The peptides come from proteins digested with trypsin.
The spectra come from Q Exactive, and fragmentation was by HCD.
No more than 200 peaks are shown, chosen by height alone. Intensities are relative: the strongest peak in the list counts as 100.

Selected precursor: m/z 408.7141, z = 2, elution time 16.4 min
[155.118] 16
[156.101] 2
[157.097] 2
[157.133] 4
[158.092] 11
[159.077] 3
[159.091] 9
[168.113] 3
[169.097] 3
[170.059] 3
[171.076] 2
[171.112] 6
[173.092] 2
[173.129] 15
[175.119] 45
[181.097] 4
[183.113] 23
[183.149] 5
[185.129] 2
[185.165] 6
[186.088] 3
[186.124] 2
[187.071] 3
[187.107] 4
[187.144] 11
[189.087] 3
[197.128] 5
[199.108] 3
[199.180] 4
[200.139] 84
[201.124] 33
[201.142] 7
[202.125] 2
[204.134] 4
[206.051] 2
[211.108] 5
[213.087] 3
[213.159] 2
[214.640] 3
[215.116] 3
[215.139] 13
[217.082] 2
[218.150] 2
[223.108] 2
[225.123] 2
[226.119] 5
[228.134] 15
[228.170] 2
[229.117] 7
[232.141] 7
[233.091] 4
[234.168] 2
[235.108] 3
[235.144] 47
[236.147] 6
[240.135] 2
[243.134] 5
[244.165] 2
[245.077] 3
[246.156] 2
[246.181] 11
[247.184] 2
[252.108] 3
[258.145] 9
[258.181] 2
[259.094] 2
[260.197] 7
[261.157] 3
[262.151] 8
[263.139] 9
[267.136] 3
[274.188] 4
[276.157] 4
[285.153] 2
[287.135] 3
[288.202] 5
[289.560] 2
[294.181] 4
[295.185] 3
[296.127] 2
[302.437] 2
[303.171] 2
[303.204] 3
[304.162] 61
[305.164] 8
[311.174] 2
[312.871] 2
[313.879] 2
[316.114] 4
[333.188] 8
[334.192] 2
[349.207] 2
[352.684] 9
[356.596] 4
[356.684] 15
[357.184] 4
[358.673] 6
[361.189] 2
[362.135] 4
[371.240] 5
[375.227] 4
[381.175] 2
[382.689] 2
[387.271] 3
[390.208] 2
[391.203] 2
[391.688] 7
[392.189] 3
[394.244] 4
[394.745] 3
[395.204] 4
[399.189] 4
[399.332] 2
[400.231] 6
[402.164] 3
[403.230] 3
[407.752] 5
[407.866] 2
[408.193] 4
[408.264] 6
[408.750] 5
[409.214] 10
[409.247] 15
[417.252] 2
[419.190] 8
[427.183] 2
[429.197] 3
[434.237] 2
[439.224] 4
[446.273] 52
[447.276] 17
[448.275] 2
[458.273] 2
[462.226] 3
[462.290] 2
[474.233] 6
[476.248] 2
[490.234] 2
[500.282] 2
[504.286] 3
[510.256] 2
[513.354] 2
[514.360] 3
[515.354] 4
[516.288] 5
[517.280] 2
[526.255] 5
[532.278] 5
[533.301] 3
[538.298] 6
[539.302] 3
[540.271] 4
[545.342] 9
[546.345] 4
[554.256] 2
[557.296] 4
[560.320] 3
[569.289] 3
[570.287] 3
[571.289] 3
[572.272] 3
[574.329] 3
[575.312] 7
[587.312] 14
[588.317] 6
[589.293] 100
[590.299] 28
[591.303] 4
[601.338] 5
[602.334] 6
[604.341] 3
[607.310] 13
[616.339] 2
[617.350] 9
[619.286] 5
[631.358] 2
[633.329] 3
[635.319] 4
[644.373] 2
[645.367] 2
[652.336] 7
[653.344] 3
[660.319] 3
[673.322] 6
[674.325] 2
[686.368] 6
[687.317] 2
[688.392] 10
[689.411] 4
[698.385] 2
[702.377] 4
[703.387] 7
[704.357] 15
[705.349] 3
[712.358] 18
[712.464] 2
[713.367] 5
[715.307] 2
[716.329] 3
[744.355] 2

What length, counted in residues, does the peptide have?
It has 7 residues.

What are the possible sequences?
NIGIDER, very strong

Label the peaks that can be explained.
158.092 is y1-NH3, 175.119 is y1, 200.139 is a2, 201.142 is a2 M+1, 211.108 is b2-NH3, 228.134 is b2, 285.153 is b3, 287.135 is y2-NH3, 304.162 is y2, 305.164 is y2 M+1, 402.164 is y3-NH3, 419.190 is y3, 532.278 is y4, 572.272 is y5-NH3, 589.293 is y5, 590.299 is y5 M+1, 591.303 is y5 M+2, 702.377 is y6

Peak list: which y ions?
y1, y2, y3, y4, y5 and y6.

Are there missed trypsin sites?
No missed sites.

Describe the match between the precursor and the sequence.
Theoretical m/z = 408.7141, thus error = -0.1 ppm.